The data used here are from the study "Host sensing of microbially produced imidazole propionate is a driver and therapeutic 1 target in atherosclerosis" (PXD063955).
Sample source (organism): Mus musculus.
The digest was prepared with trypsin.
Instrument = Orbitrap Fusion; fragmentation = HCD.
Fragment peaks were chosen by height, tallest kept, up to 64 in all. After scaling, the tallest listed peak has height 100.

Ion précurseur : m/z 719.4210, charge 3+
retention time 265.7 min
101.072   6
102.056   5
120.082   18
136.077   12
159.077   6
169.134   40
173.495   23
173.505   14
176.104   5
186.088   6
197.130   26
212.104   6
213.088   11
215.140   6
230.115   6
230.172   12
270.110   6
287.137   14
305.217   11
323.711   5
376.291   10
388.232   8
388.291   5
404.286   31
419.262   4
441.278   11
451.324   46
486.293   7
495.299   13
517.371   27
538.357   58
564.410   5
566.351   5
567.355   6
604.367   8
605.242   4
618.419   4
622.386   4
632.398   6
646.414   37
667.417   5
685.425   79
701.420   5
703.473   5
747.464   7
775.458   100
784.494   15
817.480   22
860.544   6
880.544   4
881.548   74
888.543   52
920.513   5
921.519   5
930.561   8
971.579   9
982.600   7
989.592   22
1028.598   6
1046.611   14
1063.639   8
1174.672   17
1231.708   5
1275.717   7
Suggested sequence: [+304.2071]-VLEQ[+0.9840]LTGQTPVFSK[+304.2071]
Confidence: 0.99
Mods: a TMTpro tag on the N-terminus, deamidation on Q4 and a TMTpro tag on K14 | Backbone bonds with an ion: 13 of 13 | Protein match: Large ribosomal subunit protein uL5 (Rpl11, Q9CXW4) | Protein positions: 39-52 | Order not shown by the fragments: none
Peak identities: y1 +K[+304.2071] = 451.324, y2 +S = 538.357, y3 +F = 685.425, y4 +V = 784.494, y5 +P = 881.548, y5^2 = 441.278, y6 +T = 982.600, b1 +[+304.2071]-V = 404.286, b2 +L = 517.371, b3 +E = 646.414, b4 +Q[+0.9840] = 775.458, b5 +L = 888.543, b6 +T = 989.592, b7 +G = 1046.611, b8 +Q = 1174.672, b9 +T = 1275.717, y3-18 = 667.417, b6-18 = 971.579, b7-18 = 1028.598, a1 = 376.291, a3 = 618.419, a4 = 747.464, a5 = 860.544, int(TG) = 159.077, int(PV-28) = 169.134, int(GQ) = 186.088, int(PV) = 197.130, int(QT-18) = 212.104, int(LT) = 215.140, int(QT) = 230.115, int(TGQ) = 287.137, imm(Q) = 101.072, imm(E) = 102.056, imm(F) = 120.082, cleaved tag = 305.217